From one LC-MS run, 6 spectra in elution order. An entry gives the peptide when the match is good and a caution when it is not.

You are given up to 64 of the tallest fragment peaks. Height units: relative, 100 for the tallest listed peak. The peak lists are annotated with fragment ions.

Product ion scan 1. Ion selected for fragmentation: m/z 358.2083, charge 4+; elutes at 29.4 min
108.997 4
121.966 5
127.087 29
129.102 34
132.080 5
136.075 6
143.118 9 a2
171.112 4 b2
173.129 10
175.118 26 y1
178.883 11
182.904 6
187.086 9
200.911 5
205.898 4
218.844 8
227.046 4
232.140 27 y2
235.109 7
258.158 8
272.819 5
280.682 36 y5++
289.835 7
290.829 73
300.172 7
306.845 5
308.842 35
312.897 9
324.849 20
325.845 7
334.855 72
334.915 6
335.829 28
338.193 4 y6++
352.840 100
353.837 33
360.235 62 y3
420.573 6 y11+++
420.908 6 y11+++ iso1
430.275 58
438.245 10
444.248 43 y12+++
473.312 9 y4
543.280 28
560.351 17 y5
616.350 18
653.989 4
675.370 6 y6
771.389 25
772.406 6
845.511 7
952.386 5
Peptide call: VALRSDLDSLKGR
ID confidence: confident, 99%
Elemental formula: C60H108N20O20
Calculated mass: 1428.8049 Da
Intensity explained: 26%
Source protein: Triokinase/FMN cyclase (Tkfc, Q4KLZ6)
Order not fixed by the main ion series: L3-L7

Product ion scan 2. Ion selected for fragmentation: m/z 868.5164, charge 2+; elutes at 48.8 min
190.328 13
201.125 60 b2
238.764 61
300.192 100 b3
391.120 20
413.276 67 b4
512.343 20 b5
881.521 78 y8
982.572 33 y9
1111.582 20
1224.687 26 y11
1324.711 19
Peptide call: TVVIVIETPDGVPIKR
ID confidence: fairly confident, 90%
Elemental formula: C79H138N20O23
Calculated mass: 1735.0244 Da
Intensity explained: 74%
Source protein: Complement C3 (C3, P01026)
Order not fixed by the main ion series: T1-V2, I6-E7, P9-R16

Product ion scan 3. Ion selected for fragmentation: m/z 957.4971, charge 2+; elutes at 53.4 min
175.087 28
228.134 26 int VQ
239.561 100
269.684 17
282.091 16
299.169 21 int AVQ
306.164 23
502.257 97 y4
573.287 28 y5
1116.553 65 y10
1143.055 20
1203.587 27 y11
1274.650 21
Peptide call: VAVQLEASPDFLAAPEEK
ID confidence: fairly confident, 90%
Elemental formula: C86H136N20O29
Calculated mass: 1912.9782 Da
Intensity explained: 54%
Order not fixed by the main ion series: V1-A7, P9-A13, P15-K18

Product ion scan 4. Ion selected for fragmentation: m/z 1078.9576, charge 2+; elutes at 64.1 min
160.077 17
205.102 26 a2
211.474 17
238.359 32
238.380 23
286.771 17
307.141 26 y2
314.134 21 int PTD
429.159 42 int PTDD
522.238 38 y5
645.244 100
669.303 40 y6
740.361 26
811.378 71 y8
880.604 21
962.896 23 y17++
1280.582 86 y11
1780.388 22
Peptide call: MTPTDDTDPWWAAFSGAC(cam)K
ID confidence: fairly confident, 90%
Elemental formula: C95H133N23O31S2
Calculated mass: 2155.8979 Da
Intensity explained: 58%
Order not fixed by the main ion series: M1-T2, P3-D8, P9-W11, S15-A17, C18-K19

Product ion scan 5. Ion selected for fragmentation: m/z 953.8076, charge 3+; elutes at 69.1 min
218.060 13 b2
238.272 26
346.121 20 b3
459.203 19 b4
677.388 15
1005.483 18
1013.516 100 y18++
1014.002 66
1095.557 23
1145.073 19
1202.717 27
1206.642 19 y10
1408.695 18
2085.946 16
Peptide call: GC(cam)QLLVYPGAFNMTTGPAHWELLQR
ID confidence: tentative, 60%

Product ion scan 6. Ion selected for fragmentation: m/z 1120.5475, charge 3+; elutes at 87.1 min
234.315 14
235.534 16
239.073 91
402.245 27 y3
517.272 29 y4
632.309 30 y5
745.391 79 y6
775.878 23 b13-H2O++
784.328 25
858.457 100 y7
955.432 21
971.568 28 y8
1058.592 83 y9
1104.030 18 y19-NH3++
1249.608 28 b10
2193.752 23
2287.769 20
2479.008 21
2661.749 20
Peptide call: (pyro)-QKDVDKEFYLFATVFDENESLLLDDNIR
ID confidence: fairly confident, 90%
Elemental formula: C152H227N35O51
Calculated mass: 3358.6245 Da
Intensity explained: 64%
Source protein: Ceruloplasmin (Cp, P13635)
Order not fixed by the main ion series: Q1-L10, F11-E19, N26-R28

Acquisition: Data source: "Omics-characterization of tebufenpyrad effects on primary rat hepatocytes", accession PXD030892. The specimen is from Rattus norvegicus. Recorded for this sample: treatment: vehicle (DMSO); dose: 0 µM (1% DMSO); time: 24 h. The digest was prepared with trypsin. The mass spectrometer used for acquisition was Q Exactive.